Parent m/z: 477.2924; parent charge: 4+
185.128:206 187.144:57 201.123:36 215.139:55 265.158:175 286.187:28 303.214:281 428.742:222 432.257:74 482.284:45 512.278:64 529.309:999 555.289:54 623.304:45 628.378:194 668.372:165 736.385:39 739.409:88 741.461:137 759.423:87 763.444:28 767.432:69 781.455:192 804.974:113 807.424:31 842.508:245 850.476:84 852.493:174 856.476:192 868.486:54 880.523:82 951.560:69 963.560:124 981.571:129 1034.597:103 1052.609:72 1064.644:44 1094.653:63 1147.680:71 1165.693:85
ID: IALSVRPDLVTLVPEKR
Confidence: almost certain, 99%
Other contenders: none
Mass error: -0.3 ppm | Cleavages seen: 9 of 16 | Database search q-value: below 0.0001 | Protein match: Pyridoxine 5'-phosphate synthase (pdxJ, Q8KFJ5) | Location: 79-95 | Taxon: Chlorobaculum tepidum | Precursor neutral mass: 1905.140 Da | Order not fixed by the main ion series: I1-A2, S4-D8, L9-V10, K16-R17
Peak identities: 185.128: b2 | 187.144: int. TL-CO | 201.123: int. LS | 215.139: int. TL | 265.158: y4++ | 286.187: y2-NH3 | 303.214: y2 | 432.257: y3 | 512.278: y4-NH3 | 529.309: y4 | 628.378: y5 | 741.461: y6 | 804.974: y14++ | 842.508: y7 | 852.493: b8 | 1064.644: b10 | 1147.680: b11-H2O | 1165.693: b11

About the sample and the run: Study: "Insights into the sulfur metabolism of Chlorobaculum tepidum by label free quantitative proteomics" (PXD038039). Sample: Chlorobaculum tepidum TLS. Recorded for this sample: material: whole cell lysate; time: 20 hours post incubation. Digest: trypsin. Fragmentation: HCD.